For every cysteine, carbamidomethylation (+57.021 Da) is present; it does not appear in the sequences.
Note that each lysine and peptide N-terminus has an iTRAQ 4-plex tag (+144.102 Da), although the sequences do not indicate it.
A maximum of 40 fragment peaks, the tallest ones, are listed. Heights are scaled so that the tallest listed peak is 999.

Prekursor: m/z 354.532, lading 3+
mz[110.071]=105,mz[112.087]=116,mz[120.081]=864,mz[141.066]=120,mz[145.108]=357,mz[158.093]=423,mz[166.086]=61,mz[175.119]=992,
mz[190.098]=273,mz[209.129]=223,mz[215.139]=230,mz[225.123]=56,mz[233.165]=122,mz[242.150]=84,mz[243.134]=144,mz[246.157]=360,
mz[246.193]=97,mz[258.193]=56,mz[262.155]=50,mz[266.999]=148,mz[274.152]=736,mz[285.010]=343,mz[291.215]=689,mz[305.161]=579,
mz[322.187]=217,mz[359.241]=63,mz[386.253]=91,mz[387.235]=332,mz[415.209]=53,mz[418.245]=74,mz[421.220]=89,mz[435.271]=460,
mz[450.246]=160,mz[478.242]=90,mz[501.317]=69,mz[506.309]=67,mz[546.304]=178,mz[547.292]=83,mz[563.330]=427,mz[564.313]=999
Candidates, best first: {"EIQPGAFR": "99%"}
Formula: C45[13C]3H76N13[15N]O13
Monoisotopic mass: 1060.5787 Da
Explained intensity: 49%
Cleavages seen: 5 of 7
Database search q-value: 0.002
Protein's organism: Mus musculus
Residues whose order the peaks leave open: Q3-P4, G5-A6
Fragment annotation:
m/z 112.09: imm. R-17
m/z 120.08: imm. F
m/z 145.11: cleaved tag
m/z 158.09: y1-17
m/z 175.12: y1
m/z 242.15: int(IQ)
m/z 246.16: a1
m/z 274.15: b1
m/z 305.16: y2-17
m/z 322.19: y2
m/z 359.24: a2
m/z 387.24: b2
m/z 450.25: y4

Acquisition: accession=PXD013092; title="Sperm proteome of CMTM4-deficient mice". This sample is of Mus musculus origin. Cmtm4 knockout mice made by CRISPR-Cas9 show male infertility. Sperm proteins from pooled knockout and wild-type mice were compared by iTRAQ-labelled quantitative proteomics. Proteins were subjected to digestion with trypsin. MS/MS acquired on Q Exactive.